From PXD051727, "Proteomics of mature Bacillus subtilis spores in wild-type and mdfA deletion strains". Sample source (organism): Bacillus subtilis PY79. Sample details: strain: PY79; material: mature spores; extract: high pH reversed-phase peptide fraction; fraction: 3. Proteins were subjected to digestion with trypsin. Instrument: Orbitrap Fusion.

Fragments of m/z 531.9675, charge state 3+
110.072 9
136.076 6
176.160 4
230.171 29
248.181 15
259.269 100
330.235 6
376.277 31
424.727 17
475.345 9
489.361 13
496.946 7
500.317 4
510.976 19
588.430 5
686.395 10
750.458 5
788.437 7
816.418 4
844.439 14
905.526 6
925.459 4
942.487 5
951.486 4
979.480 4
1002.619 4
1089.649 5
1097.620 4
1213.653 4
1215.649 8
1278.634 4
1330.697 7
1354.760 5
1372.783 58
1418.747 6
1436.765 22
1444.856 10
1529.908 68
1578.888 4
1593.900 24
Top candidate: [+229.1629]-QM[+15.9949]SREELVK[+229.1629]
P(correct): 90%
Next best: -
Elemental formula: C62[13C]8H122N16[15N]2O21S
Theoretical neutral mass: 1592.8962 Da
Source protein: Aminopeptidase AmpS (ampS, P39762)
Location: 361-369
Residues the ladder does not order: Q1-M2, R4-E6
Ion assignments: y_1 = 376.277 | y_2 = 475.345 | y_3 = 588.430 | y_6 = 1002.619 | y_7 = 1089.649 | b_6-CH4SO = 942.487 | a_1 = 330.235 | prec = 1593.900 | whole tag = 230.171